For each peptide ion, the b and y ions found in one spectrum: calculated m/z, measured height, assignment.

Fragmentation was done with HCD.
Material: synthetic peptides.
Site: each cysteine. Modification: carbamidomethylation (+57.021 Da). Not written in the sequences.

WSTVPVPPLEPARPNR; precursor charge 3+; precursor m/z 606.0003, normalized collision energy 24
274.119 <4> b(2)
375.166 <4> b(3)
474.235 <4> b(4)
573.823 <16> y(10)++
623.357 <1> y(11)++
671.883 <100> y(12)++
721.417 <5> y(13)++
771.941 <10> y(14)++
815.457 <5> y(15)++

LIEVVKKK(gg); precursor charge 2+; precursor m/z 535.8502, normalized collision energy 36
227.175 <51> b(2)
261.156 <19> y(1)
308.711 <3> y(4)++
356.218 <25> b(3)
358.245 <8> y(5)++
389.251 <77> y(2)
422.766 <19> y(6)++
455.286 <4> b(4)
479.308 <19> y(7)++
517.346 <64> y(3)
616.414 <60> y(4)
715.482 <51> y(5)
844.525 <100> y(6)
957.609 <9> y(7)

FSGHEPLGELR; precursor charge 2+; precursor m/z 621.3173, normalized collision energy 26
175.119 <4> y(1)
235.108 <2> b(2)
288.203 <20> y(2)
429.188 <17> b(4)
474.267 <4> y(4)
475.756 <21> y(8)++
504.267 <26> y(9)++
547.783 <22> y(10)++
558.231 <51> b(5)
587.351 <2> y(5)
684.404 <100> y(6)
768.367 <2> b(7)
813.446 <34> y(7)
950.505 <3> y(8)
954.432 <10> b(9)
1007.527 <6> y(9)
1067.516 <2> b(10)

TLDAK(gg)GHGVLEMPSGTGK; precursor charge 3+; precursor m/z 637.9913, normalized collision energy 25
147.113 <1> y(1)
204.134 <1> y(2)
215.139 <16> b(2)
273.648 <1> y(6)++
330.166 <5> b(3)
497.259 <2> b(9)++
546.288 <14> y(6)
553.801 <2> b(10)++
606.806 <1> y(12)++
618.323 <3> b(11)++
635.316 <4> y(13)++
643.341 <1> b(5)
677.329 <6> y(7)
683.843 <2> b(12)++
756.385 <8> y(14)++
791.904 <16> y(15)++
806.371 <6> y(8)
849.417 <100> y(16)++
905.959 <5> y(17)++
919.455 <7> y(9)
993.511 <1> b(9)
1075.545 <3> y(11)
1269.626 <1> y(13)

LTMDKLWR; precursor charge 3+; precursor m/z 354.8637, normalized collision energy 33
175.119 <33> y(1)
301.692 <10> y(4)++
359.206 <12> y(5)++
361.198 <44> y(2)
424.726 <10> y(6)++
474.282 <62> y(3)
602.377 <61> y(4)
717.404 <100> y(5)
848.445 <10> y(6)

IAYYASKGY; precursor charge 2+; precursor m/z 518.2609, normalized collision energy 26
182.081 <14> y(1)
185.128 <60> b(2)
239.103 <7> y(2)
344.669 <2> y(6)++
348.192 <22> b(3)
367.198 <8> y(3)
426.200 <35> y(7)++
454.230 <20> y(4)
461.719 <1> y(8)++
511.255 <2> b(4)
525.267 <65> y(5)
582.292 <2> b(5)
688.330 <67> y(6)
797.419 <1> b(7)
851.393 <100> y(7)
854.441 <4> b(8)
922.430 <40> y(8)

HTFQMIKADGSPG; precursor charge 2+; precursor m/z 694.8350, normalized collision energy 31
173.092 <100> y(2)
239.114 <43> b(2)
260.124 <6> y(3)
386.182 <3> b(3)
503.210 <2> y(6)
514.241 <9> b(4)
536.766 <7> b(9)++
608.793 <7> b(11)++
631.305 <12> y(7)
645.281 <18> b(5)
657.319 <4> b(12)++
744.389 <5> y(8)
758.365 <26> b(6)
875.429 <5> y(9)
886.460 <4> b(7)
957.497 <3> b(8)
1003.488 <3> y(10)
1072.524 <5> b(9)
1129.546 <4> b(10)
1150.556 <14> y(11)
1216.578 <20> b(11)
1251.604 <7> y(12)

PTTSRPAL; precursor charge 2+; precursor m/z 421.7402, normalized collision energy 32
199.108 <10> b(2)
300.192 <9> y(3)
356.193 <1> b(7)++
456.293 <3> y(4)
543.325 <14> y(5)
644.373 <73> y(6)
745.420 <100> y(7)